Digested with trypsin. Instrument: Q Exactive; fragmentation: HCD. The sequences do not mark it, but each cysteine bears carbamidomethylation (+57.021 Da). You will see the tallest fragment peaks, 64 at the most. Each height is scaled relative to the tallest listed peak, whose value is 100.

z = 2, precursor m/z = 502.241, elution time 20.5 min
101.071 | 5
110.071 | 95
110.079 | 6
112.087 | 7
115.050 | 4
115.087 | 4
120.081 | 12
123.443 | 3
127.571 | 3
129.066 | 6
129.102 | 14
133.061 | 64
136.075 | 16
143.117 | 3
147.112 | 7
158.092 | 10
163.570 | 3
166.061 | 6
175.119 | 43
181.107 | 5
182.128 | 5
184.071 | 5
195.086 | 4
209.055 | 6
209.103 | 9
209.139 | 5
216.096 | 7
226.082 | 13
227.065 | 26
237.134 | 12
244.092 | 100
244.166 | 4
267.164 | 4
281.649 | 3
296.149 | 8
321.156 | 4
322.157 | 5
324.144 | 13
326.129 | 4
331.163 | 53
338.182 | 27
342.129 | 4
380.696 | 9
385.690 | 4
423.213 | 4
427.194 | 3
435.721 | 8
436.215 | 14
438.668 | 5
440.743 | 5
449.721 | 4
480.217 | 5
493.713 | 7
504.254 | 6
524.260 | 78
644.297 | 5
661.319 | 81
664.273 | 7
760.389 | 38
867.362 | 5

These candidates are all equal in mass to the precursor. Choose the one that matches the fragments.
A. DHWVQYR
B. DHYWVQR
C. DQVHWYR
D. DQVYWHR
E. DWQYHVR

DQVHWYR, listed as C. The counts of b and y ions that match are 2 for A, 1 for B, 9 for C, 6 for D and 1 for E.

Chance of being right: 99%
Ion assignments: 101.07 imm. Q, 110.07 imm. H, 112.09 imm. R-NH3, 136.08 imm. Y, 158.09 y1-NH3, 175.12 y1, 209.14 VH-CO internal, 216.10 a2, 226.08 b2-H2O, 227.07 b2-NH3, 237.13 VH internal, 244.09 b2, 296.15 HW-CO internal, 321.16 y2-NH3, 324.14 HW internal, 331.16 y4^2, 338.18 y2, 380.70 y5^2, 423.21 VHW internal, 436.22 y6-NH3^2, 480.22 b4, 524.26 y3, 644.30 y4-NH3, 661.32 y4, 760.39 y5